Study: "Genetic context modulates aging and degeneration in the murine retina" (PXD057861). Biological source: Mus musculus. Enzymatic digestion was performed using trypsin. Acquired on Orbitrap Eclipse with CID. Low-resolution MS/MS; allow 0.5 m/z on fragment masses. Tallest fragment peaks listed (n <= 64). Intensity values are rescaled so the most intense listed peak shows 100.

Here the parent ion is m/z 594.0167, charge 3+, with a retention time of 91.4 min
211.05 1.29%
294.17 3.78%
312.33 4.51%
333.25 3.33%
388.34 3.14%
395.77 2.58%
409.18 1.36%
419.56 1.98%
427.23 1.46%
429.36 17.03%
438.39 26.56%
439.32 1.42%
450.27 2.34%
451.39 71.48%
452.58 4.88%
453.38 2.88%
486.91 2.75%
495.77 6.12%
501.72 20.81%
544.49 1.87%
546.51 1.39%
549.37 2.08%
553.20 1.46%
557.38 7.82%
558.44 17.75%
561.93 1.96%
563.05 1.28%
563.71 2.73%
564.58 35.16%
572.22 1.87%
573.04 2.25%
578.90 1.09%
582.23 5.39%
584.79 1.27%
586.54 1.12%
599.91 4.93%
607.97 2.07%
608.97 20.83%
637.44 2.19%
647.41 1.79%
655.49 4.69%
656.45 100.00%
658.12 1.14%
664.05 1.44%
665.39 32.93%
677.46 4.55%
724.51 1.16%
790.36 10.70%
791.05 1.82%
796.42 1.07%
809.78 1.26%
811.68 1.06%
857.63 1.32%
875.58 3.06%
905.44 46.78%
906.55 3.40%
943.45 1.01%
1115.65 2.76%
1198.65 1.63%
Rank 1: [TMTpro]-EDQIDPLTLK[TMTpro]
How sure: high
Modifications: a TMTpro tag on the N-terminus and a TMTpro tag on K10 | Error: +0.4 ppm | Matched intensity: 84% | Organism: Mus musculus | Measured neutral mass: 1779.028 Da
Matched peaks: 333.25 [y3++] | 429.36 [y5-H2O++] | 438.39 [y5++] | 451.39 [y1] | 452.58 [y1 isotope] | 486.91 [y6-H2O++] | 495.77 [y6++] | 501.72 [b6++] | 558.44 [b7++] | 564.58 [y2] | 599.91 [b8-H2O++] | 608.97 [b8++] | 656.45 [b9-H2O++] | 665.39 [y3 or b9++] | 677.46 [b3] | 790.36 [b4] | 875.58 [y5] | 905.44 [b5] | 906.55 [b5 isotope] | 1115.65 [b7]